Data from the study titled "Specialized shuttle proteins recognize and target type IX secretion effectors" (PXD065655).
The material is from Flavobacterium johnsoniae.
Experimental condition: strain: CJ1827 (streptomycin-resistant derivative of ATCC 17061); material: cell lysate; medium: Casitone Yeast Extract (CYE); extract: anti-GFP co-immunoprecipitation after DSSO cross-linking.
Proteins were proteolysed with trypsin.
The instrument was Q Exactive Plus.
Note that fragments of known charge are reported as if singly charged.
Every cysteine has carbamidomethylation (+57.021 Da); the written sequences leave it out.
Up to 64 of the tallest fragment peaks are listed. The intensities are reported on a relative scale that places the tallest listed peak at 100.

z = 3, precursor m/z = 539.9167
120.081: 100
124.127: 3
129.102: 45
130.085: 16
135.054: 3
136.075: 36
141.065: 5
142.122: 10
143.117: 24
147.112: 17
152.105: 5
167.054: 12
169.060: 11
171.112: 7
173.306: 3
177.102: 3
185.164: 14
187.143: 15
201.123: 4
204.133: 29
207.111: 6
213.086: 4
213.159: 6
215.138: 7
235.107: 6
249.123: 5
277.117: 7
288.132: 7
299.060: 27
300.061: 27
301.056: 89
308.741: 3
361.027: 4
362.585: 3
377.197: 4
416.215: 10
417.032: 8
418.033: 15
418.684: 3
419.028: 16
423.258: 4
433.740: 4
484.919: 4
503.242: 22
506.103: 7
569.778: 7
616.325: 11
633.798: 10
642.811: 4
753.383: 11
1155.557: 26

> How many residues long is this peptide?
Residues: 15.

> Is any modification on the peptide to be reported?
None.

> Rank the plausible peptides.
EGFESSDIHISPDGK
ID confidence: 0.99

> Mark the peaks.
immonium F (120.081); y1-H2O (129.102); y1-NH3 (130.085); y1 (147.112); b2-H2O (169.060); y2 (204.133); y7++ (377.197); y4 (416.215); y8++ (433.740); y5 (503.242); y11-NH3++ (569.778); y6 (616.325); y12-H2O++ (633.798); y12++ (642.811); y7 (753.383); y11 (1155.557)

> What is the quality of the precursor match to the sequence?
Against the calculated m/z of 539.9179, the error is -2.2 ppm.

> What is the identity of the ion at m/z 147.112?
m/z 147.112 = y1; the last residue (K), charge 1+.